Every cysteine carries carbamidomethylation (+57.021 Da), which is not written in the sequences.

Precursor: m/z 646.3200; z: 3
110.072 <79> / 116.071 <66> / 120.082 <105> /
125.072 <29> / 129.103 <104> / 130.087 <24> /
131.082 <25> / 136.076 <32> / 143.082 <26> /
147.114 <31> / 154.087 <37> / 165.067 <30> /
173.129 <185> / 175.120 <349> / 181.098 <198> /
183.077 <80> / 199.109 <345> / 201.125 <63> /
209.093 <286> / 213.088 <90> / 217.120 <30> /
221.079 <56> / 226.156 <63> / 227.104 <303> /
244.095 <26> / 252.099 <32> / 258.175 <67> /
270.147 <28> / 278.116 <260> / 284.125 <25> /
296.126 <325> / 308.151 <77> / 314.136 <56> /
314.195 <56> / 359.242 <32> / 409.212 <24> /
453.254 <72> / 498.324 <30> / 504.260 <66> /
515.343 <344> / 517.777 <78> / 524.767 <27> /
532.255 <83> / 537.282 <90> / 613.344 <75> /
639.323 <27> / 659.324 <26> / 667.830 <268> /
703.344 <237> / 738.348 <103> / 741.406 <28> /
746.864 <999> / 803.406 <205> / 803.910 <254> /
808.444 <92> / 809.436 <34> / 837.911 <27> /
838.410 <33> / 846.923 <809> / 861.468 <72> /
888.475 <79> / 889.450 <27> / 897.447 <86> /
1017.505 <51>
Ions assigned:
ion	m/z
a1	116.071
Imm-F	120.082
int SI-CO	173.129
y1	175.120
int SI	201.125
a2	217.120
b2-H2O	227.104
int NE	244.095
y4²⁺	258.175
b3-H2O	314.136
y2-NH3	314.195
y7²⁺	453.254
y4	515.343
y8²⁺	517.777
y5-NH3	613.344
y10²⁺	639.323
y11²⁺	667.830
y12²⁺	703.344
y13-NH3²⁺	738.348
y6-NH3	741.406
y13²⁺	746.864
y14²⁺	803.406
y14²⁺ isotope	803.910
y15-H2O²⁺	837.911
y15-NH3²⁺	838.410
y15²⁺	846.923
y7-NH3	888.475
y16²⁺	897.447
Peptide: [+42.0106]-TTSISAGNEEFQDAIRR
Conf.: 0.99
PTMs: acetylation on the N-terminus
Molecular formula: C80H129N25O31
Error: +4.9 ppm
Bonds covered: 11 of 16
Observed mass: 1935.938 Da
Residues whose order the peaks leave open: N8-E9, F11-D13, A14-R16

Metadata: The sample was obtained from Homo sapiens. Protein cleavage by trypsin. Acquired with HCD fragmentation.